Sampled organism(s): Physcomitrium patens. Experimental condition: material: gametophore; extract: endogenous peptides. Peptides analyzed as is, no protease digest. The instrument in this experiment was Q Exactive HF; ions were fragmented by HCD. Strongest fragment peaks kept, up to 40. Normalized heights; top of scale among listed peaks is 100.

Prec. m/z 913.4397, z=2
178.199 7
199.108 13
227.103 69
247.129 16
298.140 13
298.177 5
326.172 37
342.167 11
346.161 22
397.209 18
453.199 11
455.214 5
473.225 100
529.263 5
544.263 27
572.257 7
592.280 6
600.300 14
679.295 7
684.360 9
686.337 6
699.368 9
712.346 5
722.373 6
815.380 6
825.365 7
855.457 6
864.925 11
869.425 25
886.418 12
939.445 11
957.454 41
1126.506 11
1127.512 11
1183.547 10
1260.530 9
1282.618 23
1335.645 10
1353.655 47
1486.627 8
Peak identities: 247.129 y2, 473.225 y4, 544.263 y5, 869.425 y8, 686.337 b6, 815.380 b7, 886.418 b8, 957.454 b9, 1183.547 b11, 592.280 b11++, 1282.618 b12, 1353.655 b13, 455.214 y4-H2O, 939.445 b9-H2O, 1335.645 b13-H2O, 199.108 int. PE-CO, 227.103 int. PE, 298.140 int. APE, 326.172 int. PEV, 397.209 int. APEV
Assignment: EEVKEAEAAPEVAPEVE
Confidence in the match: 0.99
Modifications: none | Calculated mass: 1824.8629 Da | Precursor mass error: +1.1 ppm | Bond coverage: 8 of 16 | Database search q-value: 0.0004 | Neutral mass: 1824.865 Da | Stretches of unproven order: E1-A6, P10-E11, P14-E15, V16-E17